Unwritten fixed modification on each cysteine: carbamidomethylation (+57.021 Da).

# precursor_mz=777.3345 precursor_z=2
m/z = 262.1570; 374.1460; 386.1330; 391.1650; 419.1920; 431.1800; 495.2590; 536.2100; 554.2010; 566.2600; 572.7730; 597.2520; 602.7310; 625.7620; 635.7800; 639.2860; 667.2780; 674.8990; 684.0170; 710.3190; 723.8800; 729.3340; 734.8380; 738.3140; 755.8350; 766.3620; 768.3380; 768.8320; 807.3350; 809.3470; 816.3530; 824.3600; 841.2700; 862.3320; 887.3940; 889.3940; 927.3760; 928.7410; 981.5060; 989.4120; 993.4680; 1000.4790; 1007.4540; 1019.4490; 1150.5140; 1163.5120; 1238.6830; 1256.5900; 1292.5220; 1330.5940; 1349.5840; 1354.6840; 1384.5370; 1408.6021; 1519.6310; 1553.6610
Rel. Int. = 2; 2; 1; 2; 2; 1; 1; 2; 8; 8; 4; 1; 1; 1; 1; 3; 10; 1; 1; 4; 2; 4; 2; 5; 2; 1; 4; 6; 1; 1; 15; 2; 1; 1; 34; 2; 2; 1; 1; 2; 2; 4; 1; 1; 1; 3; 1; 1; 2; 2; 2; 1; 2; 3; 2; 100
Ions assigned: y3 +DER (419.19), y4 +F (566.26), y5 +Y (729.33), y6 +S (816.35), y7 +A (887.39), y8 +I (1000.48), y9 +M[Dioxidation] (1163.51), y11 +GE (1349.58), b4 (391.17), b5 +M[Dioxidation] (554.20), b6 +I (667.28), b7 +A (738.31), b8-H2O (807.34), a6 (639.29), a7 (710.32), precursor-H2O^2 (768.34), precursor-NH3^2 (768.83), precursor (1553.66)
Leading candidate: FGGEM[Dioxidation]IASYFDER
Estimated probability: 0.90
Other candidates: none found
PTMs: dioxidation on M5 | Calculated mass: 1552.6504 Da | Error: +2.6 ppm | Bond coverage: 8 of 12 | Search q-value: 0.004 | Residues whose order the peaks leave open: F1-G2, G3-E4, D11-R13

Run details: The biological material was derived from Phytophthora nicotianae. Sample conditions: material: zoospore flagella membrane fraction; time: zoospore stage; medium: V8 liquid medium, then 2% water agar for 7 days, zoospores released in water; extract: membrane-enriched (Mem-PER), SDS-PAGE gel band in-gel tryptic digest. Protease used: trypsin. Measurements were performed with timsTOF Pro as the instrument.